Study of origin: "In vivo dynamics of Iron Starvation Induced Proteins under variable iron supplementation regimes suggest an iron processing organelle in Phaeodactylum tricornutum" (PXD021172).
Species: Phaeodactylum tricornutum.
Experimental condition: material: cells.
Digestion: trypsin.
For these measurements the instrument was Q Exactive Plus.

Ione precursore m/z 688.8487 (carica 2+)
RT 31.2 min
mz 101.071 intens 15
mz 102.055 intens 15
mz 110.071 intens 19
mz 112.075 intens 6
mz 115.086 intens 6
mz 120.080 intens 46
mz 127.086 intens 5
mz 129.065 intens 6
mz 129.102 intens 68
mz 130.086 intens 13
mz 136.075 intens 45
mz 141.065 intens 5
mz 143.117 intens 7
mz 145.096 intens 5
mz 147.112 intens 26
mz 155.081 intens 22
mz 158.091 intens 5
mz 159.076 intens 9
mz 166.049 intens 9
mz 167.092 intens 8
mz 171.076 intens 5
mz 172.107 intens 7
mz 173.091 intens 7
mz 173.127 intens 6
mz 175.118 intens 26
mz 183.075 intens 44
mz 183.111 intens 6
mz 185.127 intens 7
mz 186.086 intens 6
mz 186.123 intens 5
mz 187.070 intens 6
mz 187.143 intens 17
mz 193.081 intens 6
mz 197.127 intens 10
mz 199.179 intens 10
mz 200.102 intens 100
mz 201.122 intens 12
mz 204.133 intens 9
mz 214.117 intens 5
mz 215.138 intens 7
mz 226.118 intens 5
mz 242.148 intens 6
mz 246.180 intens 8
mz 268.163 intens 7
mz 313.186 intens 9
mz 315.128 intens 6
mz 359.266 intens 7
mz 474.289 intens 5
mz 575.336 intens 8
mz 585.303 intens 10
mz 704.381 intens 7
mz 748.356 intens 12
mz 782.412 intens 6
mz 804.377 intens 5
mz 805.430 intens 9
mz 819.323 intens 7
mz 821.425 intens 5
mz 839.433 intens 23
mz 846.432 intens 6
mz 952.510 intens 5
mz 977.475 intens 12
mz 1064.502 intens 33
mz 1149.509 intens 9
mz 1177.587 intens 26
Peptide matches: {"AQLSD[Carbamidomethyl]TETDLVK": 0.90}
Mods: carbamidomethylation on D5
Mass error: -0.2 ppm
Backbone bonds with an ion: 10 of 11
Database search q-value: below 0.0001
Species: Phaeodactylum tricornutum
Measured neutral mass: 1375.683 Da
Order taken from the database: A1-Q2
Labelled peaks: 101.071 = imm(Q); 102.055 = imm(E); 129.102 = y_1-H2O; 130.086 = y_1-NH3; 147.112 = y_1; 172.107 = a_2; 183.075 = b_2-NH3; 200.102 = b_2; 246.180 = y_2; 313.186 = b_3; 359.266 = y_3; 474.289 = y_4; 575.336 = y_5; 704.381 = y_6; 805.430 = y_7; 977.475 = y_8; 1064.502 = y_9; 1177.587 = y_10